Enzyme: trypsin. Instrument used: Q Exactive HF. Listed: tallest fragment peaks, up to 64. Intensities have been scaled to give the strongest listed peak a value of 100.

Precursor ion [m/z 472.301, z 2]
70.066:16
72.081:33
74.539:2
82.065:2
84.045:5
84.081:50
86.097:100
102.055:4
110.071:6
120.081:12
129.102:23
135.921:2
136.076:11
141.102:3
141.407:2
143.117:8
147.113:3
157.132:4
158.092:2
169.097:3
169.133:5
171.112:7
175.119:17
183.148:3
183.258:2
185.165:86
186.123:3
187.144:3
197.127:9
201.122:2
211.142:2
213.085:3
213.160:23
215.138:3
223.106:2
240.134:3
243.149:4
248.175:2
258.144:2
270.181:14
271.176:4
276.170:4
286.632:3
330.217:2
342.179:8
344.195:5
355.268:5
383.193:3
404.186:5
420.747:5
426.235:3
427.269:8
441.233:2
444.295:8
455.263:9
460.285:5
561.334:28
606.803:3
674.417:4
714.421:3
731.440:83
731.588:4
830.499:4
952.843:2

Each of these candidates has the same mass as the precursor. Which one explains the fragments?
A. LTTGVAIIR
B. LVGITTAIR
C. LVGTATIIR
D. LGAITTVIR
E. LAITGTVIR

Option: B; peptide: LVGITTAIR. Matched b and y ion counts: 3 for A, 8 for B, 6 for C, 3 for D and 2 for E.

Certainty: 0.99
Annotation: 175.119 y1 | 460.285 y4 | 561.334 y5 | 674.417 y6 | 731.440 y7 | 830.499 y8 | 213.160 b2 | 270.181 b3 | 158.092 y1-NH3 | 271.176 y2-NH3 | 185.165 a2 | 143.117 int(GI-CO) | 171.112 int(GI) | 187.144 int(IT-CO) | 197.127 int(IT-H2O) | 215.138 int(IT) | 72.081 imm. V | 86.097 imm. L/I